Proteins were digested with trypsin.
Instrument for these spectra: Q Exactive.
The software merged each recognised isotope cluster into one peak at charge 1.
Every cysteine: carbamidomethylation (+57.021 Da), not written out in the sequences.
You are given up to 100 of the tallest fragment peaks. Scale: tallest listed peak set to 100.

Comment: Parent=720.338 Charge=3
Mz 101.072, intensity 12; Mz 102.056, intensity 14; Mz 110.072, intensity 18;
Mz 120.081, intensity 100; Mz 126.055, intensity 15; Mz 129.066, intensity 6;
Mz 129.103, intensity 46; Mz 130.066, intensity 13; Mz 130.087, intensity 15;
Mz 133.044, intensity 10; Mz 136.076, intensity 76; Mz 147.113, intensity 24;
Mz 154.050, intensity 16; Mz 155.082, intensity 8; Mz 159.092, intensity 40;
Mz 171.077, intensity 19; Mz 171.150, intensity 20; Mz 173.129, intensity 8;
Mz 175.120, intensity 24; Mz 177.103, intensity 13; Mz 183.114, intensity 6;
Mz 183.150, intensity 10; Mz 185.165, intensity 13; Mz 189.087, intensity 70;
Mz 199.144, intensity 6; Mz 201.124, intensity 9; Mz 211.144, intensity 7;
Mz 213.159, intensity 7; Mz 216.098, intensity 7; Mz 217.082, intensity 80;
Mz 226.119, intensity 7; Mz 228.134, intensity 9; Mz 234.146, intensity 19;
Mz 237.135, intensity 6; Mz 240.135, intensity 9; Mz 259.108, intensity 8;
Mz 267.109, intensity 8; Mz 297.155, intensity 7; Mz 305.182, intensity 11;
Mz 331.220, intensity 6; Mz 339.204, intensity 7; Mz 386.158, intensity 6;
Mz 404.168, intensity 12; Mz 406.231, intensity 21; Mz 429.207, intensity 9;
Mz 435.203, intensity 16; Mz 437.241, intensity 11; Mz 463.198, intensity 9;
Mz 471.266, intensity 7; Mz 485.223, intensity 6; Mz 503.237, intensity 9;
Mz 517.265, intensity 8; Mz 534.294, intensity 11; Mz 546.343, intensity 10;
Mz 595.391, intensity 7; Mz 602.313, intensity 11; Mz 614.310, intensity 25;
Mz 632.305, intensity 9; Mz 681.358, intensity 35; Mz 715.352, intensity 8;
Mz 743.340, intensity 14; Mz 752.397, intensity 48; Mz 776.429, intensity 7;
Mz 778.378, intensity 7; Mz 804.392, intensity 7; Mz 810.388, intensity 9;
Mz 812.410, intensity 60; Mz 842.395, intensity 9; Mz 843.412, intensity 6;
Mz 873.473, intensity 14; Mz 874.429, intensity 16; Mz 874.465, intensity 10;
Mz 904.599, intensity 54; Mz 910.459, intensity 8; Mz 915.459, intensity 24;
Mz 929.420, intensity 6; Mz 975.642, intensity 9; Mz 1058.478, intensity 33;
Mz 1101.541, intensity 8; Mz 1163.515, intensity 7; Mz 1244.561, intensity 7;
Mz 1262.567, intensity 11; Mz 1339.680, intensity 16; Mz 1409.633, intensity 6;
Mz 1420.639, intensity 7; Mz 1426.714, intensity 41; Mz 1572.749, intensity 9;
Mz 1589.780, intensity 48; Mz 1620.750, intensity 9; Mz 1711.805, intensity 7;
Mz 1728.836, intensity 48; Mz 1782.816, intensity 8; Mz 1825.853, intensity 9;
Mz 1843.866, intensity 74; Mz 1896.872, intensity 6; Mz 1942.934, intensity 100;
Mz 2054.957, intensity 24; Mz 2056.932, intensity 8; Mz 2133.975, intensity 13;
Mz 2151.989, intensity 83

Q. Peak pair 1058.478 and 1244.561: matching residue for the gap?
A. Subtraction gives 186.083, which matches the residue mass of tryptophan (W) (186.079).

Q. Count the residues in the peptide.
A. 18 amino acid residues.

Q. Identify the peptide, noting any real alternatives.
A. SEVDNERVEWYAFQTASK, almost certain

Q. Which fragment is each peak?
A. [(147.113, "y1"), (234.146, "y2"), (305.182, "y3"), (406.231, "y4"), (534.294, "y5"), (681.358, "y6"), (752.397, "y7"), (915.459, "y8"), (1101.541, "y9"), (1728.836, "y14"), (1843.866, "y15"), (1942.934, "y16"), (217.082, "b2"), (1058.478, "b9"), (1244.561, "b10"), (129.103, "y1-H2O"), (130.087, "y1-NH3"), (517.265, "y5-NH3"), (1711.805, "y14-NH3"), (1825.853, "y15-H2O"), (2054.957, "y17-NH3"), (189.087, "a2"), (101.072, "imm(Q)"), (102.056, "imm(E)"), (120.081, "imm(F)"), (136.076, "imm(Y)"), (159.092, "imm(W)")]